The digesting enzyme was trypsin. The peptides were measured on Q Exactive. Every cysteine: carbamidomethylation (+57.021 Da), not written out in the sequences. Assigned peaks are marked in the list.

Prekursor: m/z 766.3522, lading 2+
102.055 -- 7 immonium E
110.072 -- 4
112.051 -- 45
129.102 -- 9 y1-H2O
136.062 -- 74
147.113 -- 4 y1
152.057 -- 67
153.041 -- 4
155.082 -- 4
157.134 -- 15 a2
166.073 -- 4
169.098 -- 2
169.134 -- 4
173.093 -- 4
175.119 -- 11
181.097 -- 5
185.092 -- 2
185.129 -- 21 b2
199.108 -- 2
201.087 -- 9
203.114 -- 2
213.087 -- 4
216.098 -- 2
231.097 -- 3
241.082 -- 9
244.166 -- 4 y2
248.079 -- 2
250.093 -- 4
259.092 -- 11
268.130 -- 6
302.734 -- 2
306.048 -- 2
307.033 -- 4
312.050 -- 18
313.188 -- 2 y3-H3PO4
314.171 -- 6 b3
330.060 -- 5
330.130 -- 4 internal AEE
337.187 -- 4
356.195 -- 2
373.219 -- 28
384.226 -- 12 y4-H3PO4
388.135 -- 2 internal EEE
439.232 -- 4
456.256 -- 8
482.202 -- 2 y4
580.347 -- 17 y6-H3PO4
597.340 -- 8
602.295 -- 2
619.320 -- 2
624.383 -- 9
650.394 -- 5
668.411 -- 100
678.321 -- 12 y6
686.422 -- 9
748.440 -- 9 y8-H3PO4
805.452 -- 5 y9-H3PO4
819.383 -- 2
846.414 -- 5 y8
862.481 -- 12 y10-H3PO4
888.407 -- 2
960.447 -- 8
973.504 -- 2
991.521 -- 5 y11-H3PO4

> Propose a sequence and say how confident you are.
LAEEEGGPAPVAS[+79.9663]PK
Estimated probability: 99%
Next best: none found

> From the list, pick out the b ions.
b2 and b3.